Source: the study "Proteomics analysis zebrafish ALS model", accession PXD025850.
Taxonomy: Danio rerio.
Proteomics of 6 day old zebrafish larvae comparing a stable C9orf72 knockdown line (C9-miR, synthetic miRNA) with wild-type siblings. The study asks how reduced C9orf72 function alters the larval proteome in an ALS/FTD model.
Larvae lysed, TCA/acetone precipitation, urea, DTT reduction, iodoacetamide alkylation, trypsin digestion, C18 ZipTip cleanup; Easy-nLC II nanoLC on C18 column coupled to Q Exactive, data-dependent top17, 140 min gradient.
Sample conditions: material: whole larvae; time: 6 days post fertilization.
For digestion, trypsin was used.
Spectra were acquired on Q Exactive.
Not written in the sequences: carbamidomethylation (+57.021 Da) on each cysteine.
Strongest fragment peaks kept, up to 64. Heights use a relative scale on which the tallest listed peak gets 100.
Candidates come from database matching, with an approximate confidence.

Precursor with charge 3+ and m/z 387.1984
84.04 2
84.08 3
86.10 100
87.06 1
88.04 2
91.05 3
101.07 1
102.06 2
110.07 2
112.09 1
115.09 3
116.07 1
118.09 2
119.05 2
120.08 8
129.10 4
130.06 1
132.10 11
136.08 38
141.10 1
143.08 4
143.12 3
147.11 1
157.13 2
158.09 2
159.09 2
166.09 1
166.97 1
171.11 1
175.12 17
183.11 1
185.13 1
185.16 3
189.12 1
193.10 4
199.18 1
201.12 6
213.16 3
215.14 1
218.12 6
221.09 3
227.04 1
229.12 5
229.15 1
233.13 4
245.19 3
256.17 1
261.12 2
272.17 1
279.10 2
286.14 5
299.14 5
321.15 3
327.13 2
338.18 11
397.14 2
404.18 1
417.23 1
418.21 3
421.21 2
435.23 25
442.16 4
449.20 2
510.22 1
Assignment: YYDLGLPYR
Confidence: strong
Modifications: none | Calculated mass: 1158.5710 Da | Matched intensity: 74% | Backbone bonds with an ion: 5 of 8 | Protein match: Isocitrate dehydrogenase [NADP] (idh2, Q7ZUP6) | Residues: 79-87 | Species: Danio rerio | Observed mass: 1158.573 Da | Residues whose order the peaks leave open: L4-L6
Fragment matches: y1 at 175.12; y2 at 338.18; y3 at 435.23; y3^2+ at 218.12; y7^2+ at 417.23; b2 at 327.13; b3 at 442.16; y1-17 at 158.09; y2-17 at 321.15; y3-17 at 418.21; a2 at 299.14; internal LG-28 at 143.12; internal LG at 171.11; internal DL-28 at 201.12; internal DL at 229.12; internal PY-28 at 233.13; internal PY at 261.12; internal YD at 279.10; internal DLG at 286.14; internal YDLG at 449.20; imm L/I at 86.10; imm D at 88.04; imm R-17 at 112.09; imm Y at 136.08